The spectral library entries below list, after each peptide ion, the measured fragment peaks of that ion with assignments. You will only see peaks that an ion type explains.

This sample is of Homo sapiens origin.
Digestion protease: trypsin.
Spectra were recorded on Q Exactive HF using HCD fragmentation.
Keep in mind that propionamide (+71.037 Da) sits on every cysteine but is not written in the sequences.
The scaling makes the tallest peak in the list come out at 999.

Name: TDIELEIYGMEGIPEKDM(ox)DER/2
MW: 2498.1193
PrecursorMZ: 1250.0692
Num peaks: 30
175.12 159 y1
243.13 152 internal IE
304.16 439 y2
330.17 128 b3
441.20 94 b4-H2O
459.21 326 b4
566.23 153 y4
572.29 245 b5
673.34 86 a6
681.25 97 y5
683.32 166 b6-H2O
701.34 614 b6
814.42 259 b7
971.44 544 y8-CH4SO
977.48 128 b8
1034.50 149 b9
1035.44 999 y8
1141.55 216 y10-CH4SO
1205.55 323 y10
1218.08 325 precursor-CH4SO++
1270.59 135 y11-CH4SO
1334.59 200 y11
1401.64 101 y12-CH4SO
1458.66 423 y13-CH4SO
1465.65 141 y12
1522.66 515 y13
1621.72 459 y14-CH4SO
1685.73 582 y14
1734.79 157 y15-CH4SO
1798.82 184 y15
Probability correct: 99%

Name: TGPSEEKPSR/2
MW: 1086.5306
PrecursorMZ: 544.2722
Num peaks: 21
84.08 118 imm. K-NH3
102.06 39 imm. E
131.08 100 a2
159.08 106 b2
175.12 115 y1
185.09 46 internal PS
359.20 235 y3
416.71 101 y7++
443.18 33 internal PSEE
456.24 85 y8-H2O++
456.73 44 y8-NH3++
465.24 999 y8++
472.20 35 b5
484.74 71 y9-H2O++
487.30 138 y4
493.75 532 y9++
535.27 200 precursor-H2O++
616.34 205 y5
745.38 154 y6
832.41 207 y7
929.47 98 y8
Probability correct: 99%

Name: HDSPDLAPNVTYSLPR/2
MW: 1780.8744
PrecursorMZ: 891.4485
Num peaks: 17
136.08 98 imm. Y
175.12 204 y1
253.09 725 b2
272.17 178 y2
322.11 87 b3-H2O
340.13 370 b3
552.20 139 b5
665.29 139 b6
718.32 92 b7-H2O
882.44 308 precursor-H2O++
1046.56 999 y9
1117.60 351 y10
1230.69 266 y11
1345.71 80 y12
1442.77 757 y13
1529.80 560 y14
1644.83 230 y15
Probability correct: 99%

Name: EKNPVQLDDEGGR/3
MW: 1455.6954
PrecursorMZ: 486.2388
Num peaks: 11
101.07 567 imm. Q
102.06 256 a1
175.12 567 y1
289.16 380 y3
418.20 600 y4
533.23 536 y5
550.30 282 b5-H2O
648.26 999 y6
761.34 649 y7
872.38 345 y8-NH3
889.40 340 y8
Probability correct: 99%